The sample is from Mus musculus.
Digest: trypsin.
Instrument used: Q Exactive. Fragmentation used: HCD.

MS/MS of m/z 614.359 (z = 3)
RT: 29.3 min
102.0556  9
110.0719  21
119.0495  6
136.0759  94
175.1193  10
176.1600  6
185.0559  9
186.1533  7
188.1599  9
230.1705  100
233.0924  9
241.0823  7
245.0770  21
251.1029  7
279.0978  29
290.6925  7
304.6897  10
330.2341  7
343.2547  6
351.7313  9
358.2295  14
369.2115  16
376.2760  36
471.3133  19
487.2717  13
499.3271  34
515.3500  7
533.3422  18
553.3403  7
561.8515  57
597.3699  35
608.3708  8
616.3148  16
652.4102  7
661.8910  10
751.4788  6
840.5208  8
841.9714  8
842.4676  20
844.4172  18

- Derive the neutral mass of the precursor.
  Result 1840.055 Da; calc: (m/z − 1.00728) × 3.

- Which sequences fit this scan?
  [TMT6plex]-QEEIDTYK[TMT6plex]K[TMT6plex]
Probability correct: 99%

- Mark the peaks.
  376.2760 -> y1 | 499.3271 -> y4²⁺ | 358.2295 -> b1 | 487.2717 -> b2 | 616.3148 -> b3 | 330.2341 -> a1 | 102.0556 -> imm. E | 136.0759 -> imm. Y | 230.1705 -> intact tag

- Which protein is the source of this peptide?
  ELKS/Rab6-interacting/CAST family member 1 (Erc1, Q99MI1), residues 644 to 652.